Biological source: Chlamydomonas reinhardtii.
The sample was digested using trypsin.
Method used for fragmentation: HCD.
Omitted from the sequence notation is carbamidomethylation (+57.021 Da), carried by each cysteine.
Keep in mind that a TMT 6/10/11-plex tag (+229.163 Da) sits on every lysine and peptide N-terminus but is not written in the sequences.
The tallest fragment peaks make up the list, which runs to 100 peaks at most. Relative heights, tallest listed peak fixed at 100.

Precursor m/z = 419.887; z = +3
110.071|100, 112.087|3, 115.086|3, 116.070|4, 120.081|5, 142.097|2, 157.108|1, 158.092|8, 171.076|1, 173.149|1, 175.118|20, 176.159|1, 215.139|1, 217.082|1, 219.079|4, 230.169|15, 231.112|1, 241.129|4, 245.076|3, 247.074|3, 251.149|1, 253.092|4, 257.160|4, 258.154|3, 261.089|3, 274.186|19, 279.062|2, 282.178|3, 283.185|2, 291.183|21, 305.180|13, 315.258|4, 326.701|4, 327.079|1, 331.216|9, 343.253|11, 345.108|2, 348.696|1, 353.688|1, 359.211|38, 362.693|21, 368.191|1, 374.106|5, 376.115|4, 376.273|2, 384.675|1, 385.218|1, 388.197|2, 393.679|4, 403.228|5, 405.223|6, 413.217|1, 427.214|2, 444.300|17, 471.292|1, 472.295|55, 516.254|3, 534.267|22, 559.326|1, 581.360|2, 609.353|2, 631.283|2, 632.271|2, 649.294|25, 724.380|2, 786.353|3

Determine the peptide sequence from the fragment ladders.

From precursor m/z 419.887 and charge 3+, the neutral mass comes to 1256.639 Da.

The y ladder begins at 19.018 (water plus a proton) and is read from the C-terminus:
y1 175.118: +156.100 = R
y2 274.186: +99.068 = V
y3 403.228: +129.042 = E
y4 534.267: +131.039 = M
y5 649.294: +115.027 = D
y6 786.353: +137.059 = H
Step from the final y ion to the whole peptide (MH+): 471.29 = a gap (could be E + L/I, after taking off the terminal +229.16, in either order)

Series: b; read from: N-terminus; start: a proton (1.007):
b1 359.211: +358.204 = E with the terminal +229.16
b2 472.295: +113.084 = L/I
b3 609.353: +137.058 = H
b4 724.380: +115.027 = D

Matched to ELHDMEVR, 1256.639 Da calc. Caveat: nothing in these steps tells L from I.

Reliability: 0.99
Ions assigned: 175.118 is y1 +R; 274.186 is y2 +V; 403.228 is y3 +E; 534.267 is y4 +M; 649.294 is y5 +D; 786.353 is y6 +H; 393.679 is y6(2+); 359.211 is b1 +E; 472.295 is b2 +L; 609.353 is b3 +H; 305.180 is b3(2+); 724.380 is b4 +D; 362.693 is b4(2+); 157.108 is y1-18; 158.092 is y1-17; 257.160 is y2-17; 385.218 is y3-18; 516.254 is y4-18; 631.283 is y5-18; 632.271 is y5-17; 384.675 is y6-18(2+); 353.688 is b4-18(2+); 331.216 is a1; 444.300 is a2; 581.360 is a3; 219.079 is int(DM-28); 247.074 is int(DM); 251.149 is int(LH); 253.092 is int(HD); 261.089 is int(ME); 376.115 is int(DME); 110.071 is imm(H); 112.087 is imm(R-17); 230.169 is tag ion